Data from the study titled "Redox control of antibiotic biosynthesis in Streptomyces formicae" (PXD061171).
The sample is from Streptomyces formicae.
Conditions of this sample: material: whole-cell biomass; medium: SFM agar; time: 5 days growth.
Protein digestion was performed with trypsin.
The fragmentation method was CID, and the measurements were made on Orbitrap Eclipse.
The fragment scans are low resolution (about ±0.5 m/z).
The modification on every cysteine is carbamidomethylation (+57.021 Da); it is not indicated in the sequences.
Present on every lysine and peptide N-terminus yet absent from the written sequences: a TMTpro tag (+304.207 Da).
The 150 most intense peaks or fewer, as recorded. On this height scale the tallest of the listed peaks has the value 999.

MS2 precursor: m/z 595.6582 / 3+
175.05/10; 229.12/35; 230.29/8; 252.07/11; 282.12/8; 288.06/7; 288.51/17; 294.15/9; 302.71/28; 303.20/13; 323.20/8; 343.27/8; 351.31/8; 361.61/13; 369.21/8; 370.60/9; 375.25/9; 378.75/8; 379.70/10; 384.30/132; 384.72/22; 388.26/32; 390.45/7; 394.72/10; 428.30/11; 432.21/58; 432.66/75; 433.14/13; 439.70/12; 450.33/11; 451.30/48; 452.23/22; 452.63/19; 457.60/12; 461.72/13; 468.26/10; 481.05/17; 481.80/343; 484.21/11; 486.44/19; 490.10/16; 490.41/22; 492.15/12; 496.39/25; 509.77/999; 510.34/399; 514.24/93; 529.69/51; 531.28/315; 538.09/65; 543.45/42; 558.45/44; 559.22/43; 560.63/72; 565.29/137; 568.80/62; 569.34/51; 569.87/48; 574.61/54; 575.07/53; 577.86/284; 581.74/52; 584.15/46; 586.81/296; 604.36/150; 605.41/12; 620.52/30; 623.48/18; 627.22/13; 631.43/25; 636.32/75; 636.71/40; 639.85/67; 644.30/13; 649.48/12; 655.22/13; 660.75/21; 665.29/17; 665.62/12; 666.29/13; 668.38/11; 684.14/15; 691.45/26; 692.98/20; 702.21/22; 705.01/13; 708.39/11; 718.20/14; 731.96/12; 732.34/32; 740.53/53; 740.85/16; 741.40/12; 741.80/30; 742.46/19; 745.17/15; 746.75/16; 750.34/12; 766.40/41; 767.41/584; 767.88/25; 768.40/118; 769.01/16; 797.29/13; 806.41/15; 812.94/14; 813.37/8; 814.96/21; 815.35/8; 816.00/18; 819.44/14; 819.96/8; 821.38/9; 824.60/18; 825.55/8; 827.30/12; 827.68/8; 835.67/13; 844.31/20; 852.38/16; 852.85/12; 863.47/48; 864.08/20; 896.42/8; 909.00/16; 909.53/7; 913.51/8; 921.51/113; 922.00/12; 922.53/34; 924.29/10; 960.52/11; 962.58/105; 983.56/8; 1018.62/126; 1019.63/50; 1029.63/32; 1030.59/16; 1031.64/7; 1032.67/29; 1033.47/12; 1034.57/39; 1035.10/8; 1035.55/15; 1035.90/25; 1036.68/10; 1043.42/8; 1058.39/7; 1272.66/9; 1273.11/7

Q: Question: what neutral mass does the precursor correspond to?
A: The neutral mass is 1783.953 Da, from (m/z − 1.00728) × 3.

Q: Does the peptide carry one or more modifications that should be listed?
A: Negative.

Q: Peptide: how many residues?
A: It has 14 residues.

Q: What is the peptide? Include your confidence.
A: GNQYPPGPGVPELR (0.99)

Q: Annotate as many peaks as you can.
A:
y7++: 384.30
y4-H2O+: 496.39
y10++ or b7++: 509.77
y4+: 514.24
b8++: 558.45
b9-H2O++: 577.86
b9++: 586.81
b3+: 604.36
b3+ isotope: 605.41
b10++: 636.32
y7+ or b4+: 767.41
y9+: 921.51
y10+ or b7+: 1018.62